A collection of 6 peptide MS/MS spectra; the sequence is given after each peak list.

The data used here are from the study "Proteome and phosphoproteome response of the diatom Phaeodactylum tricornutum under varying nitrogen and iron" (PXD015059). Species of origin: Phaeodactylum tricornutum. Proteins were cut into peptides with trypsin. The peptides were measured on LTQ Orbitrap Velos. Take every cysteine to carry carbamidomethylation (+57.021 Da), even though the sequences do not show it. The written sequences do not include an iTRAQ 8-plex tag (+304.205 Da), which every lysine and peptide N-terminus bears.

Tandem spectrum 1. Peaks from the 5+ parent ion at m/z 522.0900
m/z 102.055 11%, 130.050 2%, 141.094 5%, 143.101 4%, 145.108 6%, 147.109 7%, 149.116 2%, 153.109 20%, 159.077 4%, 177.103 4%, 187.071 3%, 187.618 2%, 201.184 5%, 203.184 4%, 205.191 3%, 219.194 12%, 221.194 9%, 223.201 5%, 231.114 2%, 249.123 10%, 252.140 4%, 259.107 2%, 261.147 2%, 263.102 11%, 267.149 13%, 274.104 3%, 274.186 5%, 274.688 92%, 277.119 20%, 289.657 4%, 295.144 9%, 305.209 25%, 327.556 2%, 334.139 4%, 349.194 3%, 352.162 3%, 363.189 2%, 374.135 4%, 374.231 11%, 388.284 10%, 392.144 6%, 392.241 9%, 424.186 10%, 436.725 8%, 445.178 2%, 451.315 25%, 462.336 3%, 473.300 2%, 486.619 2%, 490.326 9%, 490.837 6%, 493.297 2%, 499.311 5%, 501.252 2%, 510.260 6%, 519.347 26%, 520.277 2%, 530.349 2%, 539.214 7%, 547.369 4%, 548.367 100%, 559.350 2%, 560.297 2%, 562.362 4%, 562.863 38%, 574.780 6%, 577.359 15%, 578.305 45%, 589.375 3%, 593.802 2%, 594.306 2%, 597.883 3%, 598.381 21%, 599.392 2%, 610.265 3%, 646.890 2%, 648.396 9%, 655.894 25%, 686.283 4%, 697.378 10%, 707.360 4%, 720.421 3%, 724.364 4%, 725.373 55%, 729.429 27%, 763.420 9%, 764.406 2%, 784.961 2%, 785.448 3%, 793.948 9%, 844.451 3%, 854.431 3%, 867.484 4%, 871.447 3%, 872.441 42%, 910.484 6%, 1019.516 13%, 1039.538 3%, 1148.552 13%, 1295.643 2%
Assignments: {"451.315": "y1 +K", "548.367": "y2 +P", "274.688": "y2++", "490.837": "y3++ +K", "327.556": "y3+++", "519.347": "y4++ +G", "562.863": "y5++ +S", "598.381": "y6++ +A", "655.894": "y7++ +D", "729.429": "y8++ +F", "486.619": "y8+++", "793.948": "y9++ +E", "867.484": "y10++ +F", "392.241": "b1 +S", "578.305": "b3 +EG", "725.373": "b4 +F", "872.441": "b5 +F", "1019.516": "b6 +F", "1148.552": "b7 +E", "589.375": "y6-H2O++", "646.890": "y7-H2O++", "720.421": "y8-H2O++", "560.297": "b3-H2O", "707.360": "b4-H2O", "854.431": "b5-H2O", "697.378": "a4", "844.451": "a5", "159.077": "internal AS", "187.071": "internal EG", "249.123": "internal FE-CO", "259.107": "internal FE-H2O", "263.102": "internal FD", "267.149": "internal FF-CO", "274.104": "internal DAS", "277.119": "internal FE", "295.144": "internal FF", "334.139": "internal EGF", "352.162": "internal GFF", "374.135": "internal EFD-H2O", "392.144": "internal EFD", "424.186": "internal FFE", "490.326": "internal GK", "539.214": "internal FEFD", "559.350": "internal SGK-H2O", "577.359": "internal SGK", "648.396": "internal ASGK", "102.055": "Imm-E", "305.209": "intact tag"}
Match: SEGFFFEFDASGKPK via the M+1 peak
Confidence: 0.99
Precursor neutral mass: 2605.414 Da (M+1 peak)

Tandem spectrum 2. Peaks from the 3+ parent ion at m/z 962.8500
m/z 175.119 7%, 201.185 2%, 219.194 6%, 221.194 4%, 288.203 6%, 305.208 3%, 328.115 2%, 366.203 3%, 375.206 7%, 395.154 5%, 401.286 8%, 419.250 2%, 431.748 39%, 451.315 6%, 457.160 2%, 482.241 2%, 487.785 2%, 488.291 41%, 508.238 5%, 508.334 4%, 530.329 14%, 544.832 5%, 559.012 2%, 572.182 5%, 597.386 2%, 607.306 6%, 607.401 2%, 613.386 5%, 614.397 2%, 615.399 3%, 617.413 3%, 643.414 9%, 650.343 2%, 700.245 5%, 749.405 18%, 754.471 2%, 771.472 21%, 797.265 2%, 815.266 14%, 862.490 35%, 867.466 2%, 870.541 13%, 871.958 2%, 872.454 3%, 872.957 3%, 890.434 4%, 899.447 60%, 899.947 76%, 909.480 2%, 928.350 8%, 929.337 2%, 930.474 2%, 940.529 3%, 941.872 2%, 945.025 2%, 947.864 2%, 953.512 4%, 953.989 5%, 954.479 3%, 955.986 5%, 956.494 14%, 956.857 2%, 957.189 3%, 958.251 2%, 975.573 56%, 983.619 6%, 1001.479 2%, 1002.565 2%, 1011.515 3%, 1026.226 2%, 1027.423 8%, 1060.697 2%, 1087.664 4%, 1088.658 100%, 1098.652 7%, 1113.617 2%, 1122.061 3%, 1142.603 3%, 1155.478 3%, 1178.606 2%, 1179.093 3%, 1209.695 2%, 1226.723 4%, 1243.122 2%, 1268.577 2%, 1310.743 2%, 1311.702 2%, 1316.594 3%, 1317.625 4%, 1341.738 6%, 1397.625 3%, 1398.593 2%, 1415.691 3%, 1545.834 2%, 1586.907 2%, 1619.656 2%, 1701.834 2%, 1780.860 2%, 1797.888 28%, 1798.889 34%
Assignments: {"175.119": "y1 +R", "288.203": "y2 +L", "401.286": "y3 +I", "530.329": "y4 +E", "643.414": "y5 +I", "771.472": "y6 +Q", "870.541": "y7 +V", "983.619": "y8 +L", "1098.652": "y9 +D", "1226.723": "y10 +Q", "1341.738": "y11 +D", "1797.888": "y15", "899.447": "y15++", "955.986": "y16++ +I", "419.250": "b1 +N", "650.343": "b4 +SGS", "749.405": "b5 +V", "862.490": "b6 +I", "975.573": "b7 +L", "1088.658": "b8 +I", "1209.695": "y10-NH3", "1780.860": "y15-NH3", "890.434": "y15-H2O++", "328.115": "internal PDD", "457.160": "internal PDDE", "572.182": "internal PDDED", "700.245": "internal PDDEDQ", "899.947": "y15++ 13C", "956.494": "y16++ 13C", "1798.889": "y15 13C"}
Match: NSGSVILIPDDEDQDLVQIEILR via the M+1 peak
Confidence: 0.99
Precursor neutral mass: 2885.528 Da (M+1 peak)

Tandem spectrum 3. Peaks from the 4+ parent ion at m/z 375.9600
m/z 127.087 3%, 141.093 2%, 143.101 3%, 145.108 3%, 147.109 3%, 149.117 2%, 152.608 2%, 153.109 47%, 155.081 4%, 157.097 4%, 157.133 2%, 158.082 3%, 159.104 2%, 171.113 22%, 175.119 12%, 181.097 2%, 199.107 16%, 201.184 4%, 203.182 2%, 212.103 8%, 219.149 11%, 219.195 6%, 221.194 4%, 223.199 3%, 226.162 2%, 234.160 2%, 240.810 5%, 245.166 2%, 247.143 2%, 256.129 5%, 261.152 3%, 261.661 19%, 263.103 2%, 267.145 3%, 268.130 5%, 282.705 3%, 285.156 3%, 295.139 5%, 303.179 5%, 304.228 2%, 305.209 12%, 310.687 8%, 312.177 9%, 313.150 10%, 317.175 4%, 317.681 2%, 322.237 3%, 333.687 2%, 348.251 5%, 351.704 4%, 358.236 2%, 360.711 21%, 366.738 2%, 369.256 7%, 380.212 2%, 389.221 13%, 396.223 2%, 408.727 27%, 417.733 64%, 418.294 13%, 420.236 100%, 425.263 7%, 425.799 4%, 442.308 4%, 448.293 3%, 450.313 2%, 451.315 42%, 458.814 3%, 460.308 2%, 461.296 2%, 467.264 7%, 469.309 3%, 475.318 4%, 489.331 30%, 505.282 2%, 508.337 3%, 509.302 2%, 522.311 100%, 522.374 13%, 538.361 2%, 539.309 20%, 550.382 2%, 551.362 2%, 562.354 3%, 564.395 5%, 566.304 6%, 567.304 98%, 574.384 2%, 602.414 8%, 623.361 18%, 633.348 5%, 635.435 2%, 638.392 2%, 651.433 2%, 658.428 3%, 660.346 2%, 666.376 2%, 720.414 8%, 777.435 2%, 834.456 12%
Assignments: {"175.119": "y1 +R", "312.177": "y2 +H", "425.263": "y3 +L", "522.311": "y4 +P", "261.661": "y4++", "623.361": "y5 +T", "720.414": "y6 +P", "360.711": "y6++", "240.810": "y6+++", "777.435": "y7 +G", "389.221": "y7++", "834.456": "y8 +G", "417.733": "y8++", "467.264": "y9++ +V", "420.236": "b1 +D", "567.304": "b2 +F", "666.376": "b3 +V", "505.282": "y4-NH3", "303.179": "y5-H2O++", "351.704": "y6-H2O++", "380.212": "y7-H2O++", "408.727": "y8-H2O++", "539.309": "a2", "127.087": "internal GP-CO", "155.081": "internal GP", "157.097": "internal VG", "171.113": "internal PT-CO", "181.097": "internal PT-H2O", "199.107": "internal PT", "212.103": "internal GGP", "219.149": "internal FV-CO", "247.143": "internal FV", "256.129": "internal GPT", "313.150": "internal GGPT"}
Match: DFVGGPTPLHR via the M+1 peak
Confidence: 0.99
Precursor neutral mass: 1499.811 Da (M+1 peak)

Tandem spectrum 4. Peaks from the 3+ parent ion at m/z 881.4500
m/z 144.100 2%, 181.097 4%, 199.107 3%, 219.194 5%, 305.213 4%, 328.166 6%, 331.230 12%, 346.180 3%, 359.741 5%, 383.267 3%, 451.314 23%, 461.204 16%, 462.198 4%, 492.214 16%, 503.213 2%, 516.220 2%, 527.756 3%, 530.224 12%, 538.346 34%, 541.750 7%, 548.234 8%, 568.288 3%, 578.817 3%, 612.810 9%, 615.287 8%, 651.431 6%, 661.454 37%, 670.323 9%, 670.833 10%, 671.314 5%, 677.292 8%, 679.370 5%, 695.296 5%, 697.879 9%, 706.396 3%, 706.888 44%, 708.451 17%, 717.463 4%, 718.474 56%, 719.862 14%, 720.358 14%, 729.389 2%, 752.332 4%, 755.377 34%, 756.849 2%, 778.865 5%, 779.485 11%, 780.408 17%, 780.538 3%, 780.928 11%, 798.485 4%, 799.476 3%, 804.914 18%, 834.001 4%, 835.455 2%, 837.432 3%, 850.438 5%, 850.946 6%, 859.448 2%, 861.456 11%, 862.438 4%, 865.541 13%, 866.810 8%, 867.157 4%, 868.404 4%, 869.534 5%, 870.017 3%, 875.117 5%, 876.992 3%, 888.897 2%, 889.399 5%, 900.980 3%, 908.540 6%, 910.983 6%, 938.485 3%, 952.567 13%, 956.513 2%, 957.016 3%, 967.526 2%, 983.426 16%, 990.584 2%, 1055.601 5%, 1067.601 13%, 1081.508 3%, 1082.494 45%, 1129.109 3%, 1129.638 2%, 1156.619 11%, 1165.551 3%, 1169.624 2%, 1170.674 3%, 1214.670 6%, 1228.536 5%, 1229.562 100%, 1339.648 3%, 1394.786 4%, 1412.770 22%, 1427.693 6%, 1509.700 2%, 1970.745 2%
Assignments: {"451.314": "y1 +K", "661.454": "y3 +PL", "331.230": "y3++", "718.474": "y4 +G", "359.741": "y4++", "865.541": "y5 +F", "952.567": "y6 +S", "1067.601": "y7 +D", "1214.670": "y8 +F", "1412.770": "y10 +PT", "706.888": "y10++", "868.404": "b5", "983.426": "b6 +D", "1082.494": "b7 +V", "1229.562": "b8 +F", "697.879": "y10-H2O++", "875.117": "p-H2O+++", "181.097": "internal PT-H2O", "199.107": "internal PT", "461.204": "internal PTFD", "548.234": "internal PTFDS", "305.213": "intact tag"}
Match: AM(+15.99)SEEDVFPTFDSFGPLK via the M+1 peak
Confidence: 0.99
Precursor neutral mass: 2641.328 Da (M+1 peak)

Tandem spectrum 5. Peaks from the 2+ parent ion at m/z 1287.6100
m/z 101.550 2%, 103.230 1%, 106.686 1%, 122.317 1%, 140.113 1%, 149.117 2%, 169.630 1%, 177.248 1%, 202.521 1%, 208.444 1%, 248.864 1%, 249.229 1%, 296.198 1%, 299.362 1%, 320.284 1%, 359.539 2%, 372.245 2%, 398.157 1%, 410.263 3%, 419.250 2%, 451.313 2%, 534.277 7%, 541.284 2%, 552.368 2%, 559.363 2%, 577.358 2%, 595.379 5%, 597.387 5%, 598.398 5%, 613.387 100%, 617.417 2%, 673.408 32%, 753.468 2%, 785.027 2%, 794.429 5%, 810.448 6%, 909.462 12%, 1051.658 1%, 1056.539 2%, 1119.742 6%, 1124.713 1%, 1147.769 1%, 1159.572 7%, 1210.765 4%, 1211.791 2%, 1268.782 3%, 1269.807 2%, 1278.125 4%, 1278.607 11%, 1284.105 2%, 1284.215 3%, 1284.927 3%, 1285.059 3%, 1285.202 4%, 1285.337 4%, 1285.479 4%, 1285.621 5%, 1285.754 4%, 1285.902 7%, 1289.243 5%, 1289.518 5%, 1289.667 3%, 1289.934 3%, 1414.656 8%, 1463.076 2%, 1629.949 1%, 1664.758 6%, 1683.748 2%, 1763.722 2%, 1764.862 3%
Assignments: {"451.313": "y1 +K", "552.368": "y2 +T", "810.448": "y4 +EE", "1159.572": "y7 +SFD", "1664.758": "y11", "419.250": "b1 +N", "534.277": "b2 +D", "794.429": "b4 +FI", "909.462": "b5 +D", "1056.539": "b6 +F", "1414.656": "b9 +GWD", "1278.125": "p-H2O++", "1278.607": "p-NH3++"}
Match: NDFIDFGWDSFDEETK via the M+1 peak
Confidence: 0.99
Precursor neutral mass: 2573.205 Da (M+1 peak)

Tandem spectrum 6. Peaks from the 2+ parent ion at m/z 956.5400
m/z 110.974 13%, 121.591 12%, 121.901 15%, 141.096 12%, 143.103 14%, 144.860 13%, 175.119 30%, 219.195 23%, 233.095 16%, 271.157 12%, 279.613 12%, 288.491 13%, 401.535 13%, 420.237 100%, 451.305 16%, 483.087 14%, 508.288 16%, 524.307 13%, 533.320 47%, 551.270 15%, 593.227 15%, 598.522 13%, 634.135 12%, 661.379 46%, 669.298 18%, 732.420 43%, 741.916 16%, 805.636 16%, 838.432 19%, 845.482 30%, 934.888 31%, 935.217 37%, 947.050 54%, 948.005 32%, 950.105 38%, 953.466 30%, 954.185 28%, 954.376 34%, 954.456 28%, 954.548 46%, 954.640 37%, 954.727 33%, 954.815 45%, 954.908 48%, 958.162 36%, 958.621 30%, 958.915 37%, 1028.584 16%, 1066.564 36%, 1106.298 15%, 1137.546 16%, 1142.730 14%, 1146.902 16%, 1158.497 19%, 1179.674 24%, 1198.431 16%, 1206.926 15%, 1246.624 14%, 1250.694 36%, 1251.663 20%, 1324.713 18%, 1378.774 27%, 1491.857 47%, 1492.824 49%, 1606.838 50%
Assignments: {"175.119": "y1 +R", "508.288": "y4 +SFV", "1066.564": "y9", "1179.674": "y10 +L", "1250.694": "y11 +A", "1378.774": "y12 +Q", "1491.857": "y13 +L", "420.237": "b1 +D", "533.320": "b2 +L", "661.379": "b3 +Q", "732.420": "b4 +A", "1028.584": "b7-NH3"}
Match: DLQALSLATWSFVR via the M+1 peak
Confidence: 0.99
Precursor neutral mass: 1911.065 Da (M+1 peak)